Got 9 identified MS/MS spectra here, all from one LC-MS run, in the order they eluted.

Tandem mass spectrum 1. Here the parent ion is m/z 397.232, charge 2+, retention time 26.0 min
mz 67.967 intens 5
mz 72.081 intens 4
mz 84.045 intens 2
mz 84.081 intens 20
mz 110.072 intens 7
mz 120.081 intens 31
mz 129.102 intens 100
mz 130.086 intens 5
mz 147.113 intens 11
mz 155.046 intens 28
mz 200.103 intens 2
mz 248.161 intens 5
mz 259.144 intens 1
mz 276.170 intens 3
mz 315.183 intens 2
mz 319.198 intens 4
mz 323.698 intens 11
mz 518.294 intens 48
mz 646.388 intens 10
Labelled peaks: {"147.113": "y1 +K", "248.161": "y2 +T", "319.198": "y3 +A", "518.294": "y5 +AQ", "646.388": "y6 +K", "323.698": "y6(2+)", "276.170": "b2 +FK", "129.102": "y1-H2O", "130.086": "y1-NH3", "315.183": "y6-NH3(2+)", "259.144": "b2-NH3", "200.103": "internal-AQ", "84.045": "imm Q-NH3", "84.081": "imm K-NH3", "120.081": "imm F"}
First choice: FKAQATK
Assignment confidence: 99%
Backbone bonds with an ion: 5 of 6 | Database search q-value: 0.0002

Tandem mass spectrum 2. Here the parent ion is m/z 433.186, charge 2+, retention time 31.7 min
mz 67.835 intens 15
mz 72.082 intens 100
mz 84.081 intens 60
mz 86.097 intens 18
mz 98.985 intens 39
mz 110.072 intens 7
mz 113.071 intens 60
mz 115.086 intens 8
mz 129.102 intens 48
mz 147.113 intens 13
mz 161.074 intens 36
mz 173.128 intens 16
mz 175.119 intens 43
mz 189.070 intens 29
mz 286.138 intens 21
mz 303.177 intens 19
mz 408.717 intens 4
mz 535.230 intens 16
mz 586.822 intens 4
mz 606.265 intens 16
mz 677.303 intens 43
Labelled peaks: {"175.119": "y1 +R", "535.230": "y4 +AC(cam)E", "606.265": "y5 +A", "677.303": "y6 +A", "189.070": "b2 +GM", "161.074": "a2"}
First choice: GMAAAC(cam)ER
Assignment confidence: 99%
Backbone bonds with an ion: 4 of 7 | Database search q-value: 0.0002

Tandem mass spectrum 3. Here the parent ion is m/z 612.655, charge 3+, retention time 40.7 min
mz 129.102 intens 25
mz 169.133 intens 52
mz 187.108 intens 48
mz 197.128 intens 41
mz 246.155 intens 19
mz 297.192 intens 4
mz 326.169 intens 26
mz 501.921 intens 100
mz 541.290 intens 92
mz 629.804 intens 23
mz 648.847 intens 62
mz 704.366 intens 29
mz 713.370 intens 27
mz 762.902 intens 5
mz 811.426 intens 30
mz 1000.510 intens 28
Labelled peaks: {"704.366": "y6", "1000.510": "y9 +PAQ", "648.847": "y12(2+) +PAK", "713.370": "y13(2+) +E", "762.902": "y14(2+) +V", "811.426": "y15(2+) +P", "541.290": "y15(3+)", "129.102": "y1-H2O", "187.108": "a2", "297.192": "internal-PAK", "326.169": "internal-PVE"}
First choice: DVPVEPAKPAQDAKQDK
Assignment confidence: 90%
Backbone bonds with an ion: 6 of 16 | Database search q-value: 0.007

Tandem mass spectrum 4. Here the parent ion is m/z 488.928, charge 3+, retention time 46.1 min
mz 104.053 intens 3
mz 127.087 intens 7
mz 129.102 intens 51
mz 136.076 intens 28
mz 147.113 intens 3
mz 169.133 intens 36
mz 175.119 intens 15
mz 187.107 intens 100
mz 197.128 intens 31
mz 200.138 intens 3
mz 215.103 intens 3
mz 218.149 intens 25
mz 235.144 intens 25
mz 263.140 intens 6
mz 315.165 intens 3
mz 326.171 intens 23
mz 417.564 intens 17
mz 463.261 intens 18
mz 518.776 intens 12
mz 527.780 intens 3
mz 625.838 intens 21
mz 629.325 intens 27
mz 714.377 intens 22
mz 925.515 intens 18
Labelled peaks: {"147.113": "y1 +K", "218.149": "y2 +A", "629.325": "y6", "315.165": "y6(2+)", "925.515": "y9 +PAK", "463.261": "y9(2+)", "527.780": "y10(2+) +E", "625.838": "y12(2+) +PV", "417.564": "y12(3+)", "215.103": "b2 +DV", "129.102": "y1-H2O", "200.138": "y2-H2O", "518.776": "y10-H2O(2+)", "187.107": "a2", "169.133": "internal-VP-CO", "197.128": "internal-VP", "326.171": "internal-PVE"}
First choice: DVPVEPAKPAQDAK
Assignment confidence: 90%
Backbone bonds with an ion: 6 of 13 | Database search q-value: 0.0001

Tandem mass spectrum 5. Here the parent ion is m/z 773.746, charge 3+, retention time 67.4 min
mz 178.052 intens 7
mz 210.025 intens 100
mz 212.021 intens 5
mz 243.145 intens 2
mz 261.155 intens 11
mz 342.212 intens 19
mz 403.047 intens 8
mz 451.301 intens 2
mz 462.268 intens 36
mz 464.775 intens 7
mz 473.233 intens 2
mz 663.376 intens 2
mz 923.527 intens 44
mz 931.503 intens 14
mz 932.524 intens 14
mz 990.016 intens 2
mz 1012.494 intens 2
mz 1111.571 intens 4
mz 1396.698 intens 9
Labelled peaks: {"261.155": "y2 +NK", "473.233": "y4 +PD", "923.527": "y8", "462.268": "y8(2+)", "243.145": "b3 +GGK", "342.212": "b4 +V", "1012.494": "b10", "1111.571": "b11 +V", "1396.698": "b14 +VAD", "451.301": "internal-PPKK", "663.376": "internal-PPKKPD"}
First choice: GGKVQEVEANVVADPPKKPDNK
Assignment confidence: 90%
Backbone bonds with an ion: 7 of 21 | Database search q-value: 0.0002

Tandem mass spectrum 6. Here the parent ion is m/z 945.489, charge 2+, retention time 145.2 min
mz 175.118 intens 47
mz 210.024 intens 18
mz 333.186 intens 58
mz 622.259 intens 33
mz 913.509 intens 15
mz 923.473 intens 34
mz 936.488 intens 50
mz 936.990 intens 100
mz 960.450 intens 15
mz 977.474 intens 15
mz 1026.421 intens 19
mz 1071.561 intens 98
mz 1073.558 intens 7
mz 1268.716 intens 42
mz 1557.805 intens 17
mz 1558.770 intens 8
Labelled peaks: {"175.118": "y1 +R", "333.186": "y3 +GT", "622.259": "y5 +C(cam)E", "977.474": "y8 +LLE", "913.509": "b8", "1268.716": "b11 +LLE", "960.450": "y8-NH3", "936.488": "prec-H2O(2+)", "936.990": "prec-H2O(2+)+i"}
First choice: SVTINRLELLEC(cam)EGTR
Assignment confidence: 90%
Backbone bonds with an ion: 4 of 15 | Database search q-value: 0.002

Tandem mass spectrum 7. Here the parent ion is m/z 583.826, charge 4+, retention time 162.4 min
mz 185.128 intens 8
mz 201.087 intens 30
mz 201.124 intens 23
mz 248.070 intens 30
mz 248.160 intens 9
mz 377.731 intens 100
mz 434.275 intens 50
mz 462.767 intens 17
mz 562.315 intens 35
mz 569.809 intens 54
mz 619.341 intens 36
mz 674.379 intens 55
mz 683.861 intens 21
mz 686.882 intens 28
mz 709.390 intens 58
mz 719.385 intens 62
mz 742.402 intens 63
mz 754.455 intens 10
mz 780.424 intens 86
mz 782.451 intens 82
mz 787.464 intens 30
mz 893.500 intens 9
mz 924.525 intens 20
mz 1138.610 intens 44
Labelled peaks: {"248.160": "y2 +TK", "562.315": "y5 +GKE", "709.390": "y6 +F", "780.424": "y7 +A", "893.500": "y8 +I", "1138.610": "y11 +SGT", "569.809": "y11(2+)", "619.341": "y12(2+) +V", "683.861": "y13(2+) +E", "719.385": "y14(2+) +A", "782.451": "b7", "754.455": "a7", "185.128": "internal-LA", "201.087": "internal-EA", "201.124": "internal-SI"}
First choice: RPKEASILAEVSGTIAFGKETK
Assignment confidence: 90%
Backbone bonds with an ion: 10 of 21 | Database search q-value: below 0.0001

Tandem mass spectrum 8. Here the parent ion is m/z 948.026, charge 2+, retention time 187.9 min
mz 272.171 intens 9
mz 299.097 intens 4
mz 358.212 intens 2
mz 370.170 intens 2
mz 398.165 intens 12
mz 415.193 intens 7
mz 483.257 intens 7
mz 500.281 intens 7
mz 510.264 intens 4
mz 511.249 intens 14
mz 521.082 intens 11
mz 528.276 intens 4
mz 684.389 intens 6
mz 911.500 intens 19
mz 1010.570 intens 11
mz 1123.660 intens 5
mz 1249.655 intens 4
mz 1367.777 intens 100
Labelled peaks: {"272.171": "y2 +PR", "911.500": "y8", "1010.570": "y9 +V", "1123.660": "y10 +L", "1367.777": "y12 +PF", "684.389": "y12(2+)", "528.276": "b6", "510.264": "b6-H2O", "511.249": "b6-NH3", "500.281": "a6", "358.212": "internal-PFL"}
First choice: IGNSGVPFLVGNQVQLPR
Assignment confidence: 90%
Backbone bonds with an ion: 5 of 17 | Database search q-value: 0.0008

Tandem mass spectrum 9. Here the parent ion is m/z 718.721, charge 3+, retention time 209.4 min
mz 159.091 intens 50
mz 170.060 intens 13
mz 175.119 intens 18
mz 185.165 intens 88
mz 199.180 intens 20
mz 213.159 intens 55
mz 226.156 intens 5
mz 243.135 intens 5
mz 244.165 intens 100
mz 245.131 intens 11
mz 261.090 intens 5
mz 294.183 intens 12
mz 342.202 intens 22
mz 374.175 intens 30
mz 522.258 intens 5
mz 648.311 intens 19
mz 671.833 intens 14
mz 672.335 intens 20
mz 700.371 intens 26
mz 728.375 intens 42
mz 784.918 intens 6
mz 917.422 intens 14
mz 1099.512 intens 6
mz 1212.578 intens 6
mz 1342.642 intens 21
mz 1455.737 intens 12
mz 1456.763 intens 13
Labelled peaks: {"244.165": "y2 +PK", "671.833": "y11(2+)", "1455.737": "y12 +L", "728.375": "y12(2+)", "784.918": "y13(2+) +I", "213.159": "b2 +VL", "342.202": "b3 +E", "226.156": "y2-H2O", "185.165": "a2", "243.135": "internal-LE", "245.131": "internal-ML", "261.090": "internal-EM", "374.175": "internal-LEM", "672.335": "y11(2+)+i"}
First choice: VLEMLILGEEQHELYLPK
Assignment confidence: 90%
Backbone bonds with an ion: 6 of 17 | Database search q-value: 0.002

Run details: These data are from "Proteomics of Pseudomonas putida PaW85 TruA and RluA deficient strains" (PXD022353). The sample analysed here came from Pseudomonas putida KT2440. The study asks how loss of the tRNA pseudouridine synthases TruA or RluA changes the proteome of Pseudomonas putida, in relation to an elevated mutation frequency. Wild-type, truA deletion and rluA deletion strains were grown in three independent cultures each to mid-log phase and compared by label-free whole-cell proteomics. The sample: strain: PaW85 (KT2440 isogenic); material: whole cells; genotype: rluA deletion; medium: M9 glucose + casamino acids; time: mid-log phase. The peptides result from digestion with trypsin. Spectra from LTQ Orbitrap XL.